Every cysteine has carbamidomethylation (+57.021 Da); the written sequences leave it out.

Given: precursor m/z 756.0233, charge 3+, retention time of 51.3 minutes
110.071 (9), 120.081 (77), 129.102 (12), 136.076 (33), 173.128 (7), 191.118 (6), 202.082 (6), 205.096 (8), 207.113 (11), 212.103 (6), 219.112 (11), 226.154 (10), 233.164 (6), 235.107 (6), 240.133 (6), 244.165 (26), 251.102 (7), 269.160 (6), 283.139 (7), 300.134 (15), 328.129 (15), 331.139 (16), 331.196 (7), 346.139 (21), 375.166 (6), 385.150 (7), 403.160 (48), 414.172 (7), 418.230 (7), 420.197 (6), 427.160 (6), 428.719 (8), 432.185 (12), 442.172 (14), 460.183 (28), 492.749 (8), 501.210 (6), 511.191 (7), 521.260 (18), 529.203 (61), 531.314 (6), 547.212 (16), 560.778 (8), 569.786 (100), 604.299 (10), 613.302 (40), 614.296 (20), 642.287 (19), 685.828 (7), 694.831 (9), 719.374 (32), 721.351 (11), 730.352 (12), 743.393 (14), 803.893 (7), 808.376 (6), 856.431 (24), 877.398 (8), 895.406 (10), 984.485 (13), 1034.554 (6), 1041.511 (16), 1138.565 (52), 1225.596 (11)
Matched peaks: [(569.786, "y12 2+"), (120.081, "immonium F"), (529.203, "b6-H2O"), (1138.565, "y12"), (403.160, "b4"), (613.302, "y13 2+"), (136.076, "immonium Y"), (719.374, "y7"), (460.183, "b5"), (244.165, "y2"), (856.431, "y8"), (346.139, "b3"), (642.287, "b7-H2O"), (521.260, "y11 2+"), (1041.511, "y11"), (547.212, "b6"), (328.129, "b3-H2O"), (442.172, "b5-H2O"), (984.485, "y10"), (129.102, "y1-H2O"), (730.352, "y15 2+"), (432.185, "a5"), (1225.596, "y13"), (721.351, "y15-H2O 2+"), (219.112, "int(FA)"), (207.113, "int(SF-CO)"), (226.154, "y2-H2O"), (604.299, "y13-H2O 2+"), (694.831, "y14 2+"), (110.071, "immonium H"), (428.719, "y8 2+"), (205.096, "int(FG)"), (560.778, "y12-H2O 2+"), (492.749, "y10 2+"), (251.102, "int(YS)"), (803.893, "y16 2+"), (331.196, "y3"), (685.828, "y14-H2O 2+"), (283.139, "int(PGGA)"), (385.150, "b4-H2O"), (418.230, "y4"), (191.118, "int(FA-CO)"), (375.166, "a4"), (420.197, "int(PGGAH)"), (202.082, "int(GGS)"), (212.103, "int(PGG)"), (531.314, "y5"), (235.107, "int(SF)")]
Call: [Gln->pyro-Glu]-QSFGGSLFAYSPGGAHGMLSSPK
Assignment confidence: confident
Monoisotopic mass: 2265.0525 Da | Precursor mass error: -1.9 ppm | Backbone bonds with an ion: 17 of 22 | Protein's organism: Homo sapiens | Precursor neutral mass: 2265.048 Da | Order taken from the database: Q1-F3, G14-A15, G17-M18, P22-K23

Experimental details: Sampled organism(s): Homo sapiens. enzyme=trypsin. The data were collected using HCD fragmentation.